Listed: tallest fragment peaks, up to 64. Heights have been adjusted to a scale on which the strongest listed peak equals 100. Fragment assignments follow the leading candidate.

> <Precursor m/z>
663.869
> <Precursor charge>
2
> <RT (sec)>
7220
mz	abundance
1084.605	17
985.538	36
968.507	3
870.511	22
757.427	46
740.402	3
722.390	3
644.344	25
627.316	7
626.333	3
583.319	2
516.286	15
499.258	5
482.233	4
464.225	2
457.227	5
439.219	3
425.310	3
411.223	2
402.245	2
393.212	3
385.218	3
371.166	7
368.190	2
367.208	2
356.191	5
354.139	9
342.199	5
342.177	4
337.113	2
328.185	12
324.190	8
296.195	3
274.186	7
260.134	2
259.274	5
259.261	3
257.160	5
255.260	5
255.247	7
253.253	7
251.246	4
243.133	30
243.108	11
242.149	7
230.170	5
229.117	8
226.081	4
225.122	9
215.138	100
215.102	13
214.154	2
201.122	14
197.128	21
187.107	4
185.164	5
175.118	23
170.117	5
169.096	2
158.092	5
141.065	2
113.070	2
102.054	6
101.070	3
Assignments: a2 (215.138), y6 (757.427), y8 (985.538), b2 (243.133), y5 (644.344), y1 (175.118), y7 (870.511), y9 (1084.605), y4 (516.286), DI-CO internal (201.122), VD internal (215.102), LVD internal (328.185), QN internal (243.108), b2-H2O (225.122), DI internal (229.117), b3-H2O (324.190), LQ internal (242.149), y5-NH3 (627.316), QNQ internal (371.166), y2 (274.186), a1 (102.054), y1-NH3 (158.092), b4 (457.227), b3 (342.199), LQN internal (356.191), y4-NH3 (499.258), y2-NH3 (257.160), NQV internal (342.177), VD-CO internal (187.107), b4-H2O (439.219), y8-NH3 (968.507), y6-NH3 (740.402), Imm-Q (101.070), y3-NH3 (385.218), LQ-CO internal (214.154), y3 (402.245)
Sequence: ELVDILQNQVR
Match confidence: high
Modifications: none
Theoretical neutral mass: 1325.7303 Da
Matched intensity: 80%
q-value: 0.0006
Protein: Vitellogenin (MGAL_10B083961, A0A8B6F3S5)
Observed mass: 1325.723 Da
Order taken from the database: E1-L2

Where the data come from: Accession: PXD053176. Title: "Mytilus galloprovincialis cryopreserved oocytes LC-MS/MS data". The sample is from Mytilus galloprovincialis. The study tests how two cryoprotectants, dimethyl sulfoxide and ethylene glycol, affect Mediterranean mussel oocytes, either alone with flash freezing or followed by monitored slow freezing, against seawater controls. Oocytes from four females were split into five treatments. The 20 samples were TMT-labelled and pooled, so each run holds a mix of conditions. Sample details: material: oocytes; multiplexed conditions: seawater control, DMSO 1.5 M, ethylene glycol 1.5 M, each cryoprotectant with flash freezing or monitored slow freezing; fraction: 1. The enzyme used for digestion was trypsin. Source instrument: LTQ Orbitrap Elite.